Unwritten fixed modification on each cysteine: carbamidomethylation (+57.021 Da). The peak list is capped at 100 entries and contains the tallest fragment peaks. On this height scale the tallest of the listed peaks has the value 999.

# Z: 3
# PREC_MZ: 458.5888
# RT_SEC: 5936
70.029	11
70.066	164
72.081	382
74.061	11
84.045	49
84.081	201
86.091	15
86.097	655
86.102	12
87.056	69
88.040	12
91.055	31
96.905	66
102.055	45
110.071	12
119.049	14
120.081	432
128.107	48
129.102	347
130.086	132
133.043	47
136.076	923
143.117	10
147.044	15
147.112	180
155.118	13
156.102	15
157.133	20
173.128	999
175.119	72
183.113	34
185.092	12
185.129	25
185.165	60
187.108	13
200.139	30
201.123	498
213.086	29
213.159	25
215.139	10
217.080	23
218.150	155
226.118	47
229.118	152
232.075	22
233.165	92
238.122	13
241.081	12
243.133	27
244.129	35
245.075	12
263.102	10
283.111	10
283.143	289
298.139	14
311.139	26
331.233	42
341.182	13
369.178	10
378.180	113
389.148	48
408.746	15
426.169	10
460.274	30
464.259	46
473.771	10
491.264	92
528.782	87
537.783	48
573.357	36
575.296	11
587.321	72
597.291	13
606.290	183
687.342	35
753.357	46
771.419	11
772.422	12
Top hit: SLVEEDKLELAK
Confidence: 0.99
Modifications: none; Mass error: -0.3 ppm; Explained intensity: 59%; Bond coverage: 8 of 11; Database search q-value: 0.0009; Observed mass: 1372.745 Da
Marked peaks:
Imm-V	72.08
y1++	74.06
Imm-E-H2O	84.05
Imm-K-NH3	84.08
Imm-L/I	86.10
Imm-D	88.04
Imm-E	102.06
y1-H2O	129.10
y1-NH3	130.09
y1	147.11
LA-CO internal	157.13
a2	173.13
b2-H2O	183.11
LA internal	185.13
LV-CO internal	185.17
y2-H2O	200.14
b2	201.12
LV internal	213.16
LE-CO internal	215.14
ED-CO internal	217.08
y2	218.15
VE internal	229.12
LE internal	243.13
DK internal	244.13
ED internal	245.08
y3	331.23
y7++	408.75
y4	460.27
y8-H2O++	464.26
y9-H2O++	528.78
y9++	537.78
y5	573.36
y10++	587.32
Probable co-eluting peptide: YFDICAK, charge 2, m/z 458.71; its peaks: b2 311.14, y3 378.18, b3 426.17, y4 491.26, y5 606.29, y6 753.36

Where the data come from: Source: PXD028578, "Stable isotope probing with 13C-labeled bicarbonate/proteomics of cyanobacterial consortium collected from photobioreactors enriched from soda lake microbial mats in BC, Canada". The sample analysed here came from Phormidium sp. OSCR. Recorded for this sample: material: cell pellet; treatment: 13C-bicarbonate (2% 13C); setting: stirred photobioreactor, 16:8 h light:dark. Proteins were subjected to digestion with trypsin. Note that the data were acquired on Q Exactive with HCD fragmentation.